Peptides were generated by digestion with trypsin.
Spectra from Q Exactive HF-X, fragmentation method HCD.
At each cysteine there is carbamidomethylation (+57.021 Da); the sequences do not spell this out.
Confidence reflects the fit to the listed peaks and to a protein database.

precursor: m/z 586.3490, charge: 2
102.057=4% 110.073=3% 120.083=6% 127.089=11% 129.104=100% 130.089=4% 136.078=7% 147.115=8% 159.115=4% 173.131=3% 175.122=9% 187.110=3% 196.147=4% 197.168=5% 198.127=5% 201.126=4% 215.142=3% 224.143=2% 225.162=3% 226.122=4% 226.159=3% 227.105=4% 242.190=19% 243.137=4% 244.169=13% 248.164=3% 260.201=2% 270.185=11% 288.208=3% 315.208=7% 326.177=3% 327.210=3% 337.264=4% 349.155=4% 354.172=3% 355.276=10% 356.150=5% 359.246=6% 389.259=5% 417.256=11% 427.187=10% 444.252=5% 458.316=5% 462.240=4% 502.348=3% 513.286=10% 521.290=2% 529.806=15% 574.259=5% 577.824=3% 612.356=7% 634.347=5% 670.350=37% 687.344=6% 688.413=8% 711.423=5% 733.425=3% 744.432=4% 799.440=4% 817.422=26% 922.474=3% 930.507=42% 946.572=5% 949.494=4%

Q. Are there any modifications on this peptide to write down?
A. No modifications to list.

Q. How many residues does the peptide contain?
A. It contains 10 residues.

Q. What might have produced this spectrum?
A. IKLFPEEAPK 0.99

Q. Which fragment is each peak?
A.
  147.115 y1
  244.169 y2
  315.208 y3
  444.252 y4
  670.350 y6
  817.422 y7
  930.507 y8
  529.806 y9(2+)
  242.190 b2
  355.276 b3
  502.348 b4
  129.104 y1-18
  130.089 y1-17
  226.159 y2-18
  521.290 y9-17(2+)
  225.162 b2-17
  337.264 b3-18
  711.423 b6-17
  227.105 int. PE
  356.150 int. PEE
  389.259 int. KLF
  427.187 int. PEEA
  102.057 E immonium
  120.083 F immonium